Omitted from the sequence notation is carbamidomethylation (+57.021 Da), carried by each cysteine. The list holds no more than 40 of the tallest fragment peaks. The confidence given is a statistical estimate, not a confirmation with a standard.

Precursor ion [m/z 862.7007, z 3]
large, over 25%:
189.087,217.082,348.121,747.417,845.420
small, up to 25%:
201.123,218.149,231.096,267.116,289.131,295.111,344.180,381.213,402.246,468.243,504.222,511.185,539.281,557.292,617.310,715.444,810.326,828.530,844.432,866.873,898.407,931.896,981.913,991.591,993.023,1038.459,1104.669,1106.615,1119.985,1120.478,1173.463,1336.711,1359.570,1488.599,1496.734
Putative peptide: SEMYLTELMESVCDRMDDYAK [0.99]
Mods: only the fixed ones; Formula: C107H168N26O40S4; Error: +0.3 ppm; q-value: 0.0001; Neutral mass: 2585.080 Da; Order taken from the database: S1-E2, T6-E7, S11-V12, C13-D14, R15-D18, A20-K21
Explained peaks: 218.15 -> y2, 381.21 -> y3, 898.41 -> y7, 1173.46 -> y9, 1359.57 -> y11, 1488.60 -> y12, 810.33 -> y13++, 866.87 -> y14++, 981.91 -> y16++, 1038.46 -> y17++, 1119.99 -> y18++, 217.08 -> b2, 348.12 -> b3, 511.19 -> b4, 201.12 -> y2-NH3, 189.09 -> a2, 231.10 -> int TE, 267.12 -> int MY-CO, 295.11 -> int MY, 344.18 -> int LTE, 1120.48 -> y18++ M+1

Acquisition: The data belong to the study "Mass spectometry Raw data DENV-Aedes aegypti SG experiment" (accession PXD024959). Species listed for the study: Aedes aegypti and Dengue virus. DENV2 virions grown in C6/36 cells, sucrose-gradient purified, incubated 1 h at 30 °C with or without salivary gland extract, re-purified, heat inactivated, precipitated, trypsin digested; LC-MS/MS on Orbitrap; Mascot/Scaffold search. Proteins were digested with trypsin.